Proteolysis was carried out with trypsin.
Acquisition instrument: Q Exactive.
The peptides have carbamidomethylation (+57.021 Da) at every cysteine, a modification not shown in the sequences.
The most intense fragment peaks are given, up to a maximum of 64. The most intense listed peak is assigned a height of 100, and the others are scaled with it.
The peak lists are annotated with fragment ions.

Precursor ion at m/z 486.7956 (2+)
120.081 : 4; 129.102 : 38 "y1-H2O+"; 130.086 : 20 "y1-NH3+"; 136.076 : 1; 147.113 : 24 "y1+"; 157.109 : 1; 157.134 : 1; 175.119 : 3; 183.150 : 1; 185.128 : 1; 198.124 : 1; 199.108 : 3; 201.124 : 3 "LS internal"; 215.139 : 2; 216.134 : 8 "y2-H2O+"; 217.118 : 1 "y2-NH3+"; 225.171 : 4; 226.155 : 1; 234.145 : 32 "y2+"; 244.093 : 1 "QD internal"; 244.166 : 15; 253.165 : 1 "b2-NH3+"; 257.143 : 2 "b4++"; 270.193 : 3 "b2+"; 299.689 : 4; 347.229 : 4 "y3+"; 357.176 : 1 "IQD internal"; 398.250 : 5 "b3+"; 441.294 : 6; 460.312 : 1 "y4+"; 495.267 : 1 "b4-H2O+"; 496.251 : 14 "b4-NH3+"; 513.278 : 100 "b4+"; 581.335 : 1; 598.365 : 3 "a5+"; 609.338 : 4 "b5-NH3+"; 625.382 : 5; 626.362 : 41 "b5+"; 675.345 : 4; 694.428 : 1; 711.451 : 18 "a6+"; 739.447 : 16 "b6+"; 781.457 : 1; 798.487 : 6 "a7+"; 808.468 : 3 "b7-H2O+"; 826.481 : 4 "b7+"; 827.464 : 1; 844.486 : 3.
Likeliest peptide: RIQDILSK
Conf.: high, 99%
Other candidates: nothing close
Modified residues: none | Elemental formula: C42H77N13O13 | Theoretical neutral mass: 971.5764 Da | Matched intensity: 84% | Cleavages seen: 6 of 7 | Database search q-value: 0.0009 | Residues whose order the peaks leave open: R1-I2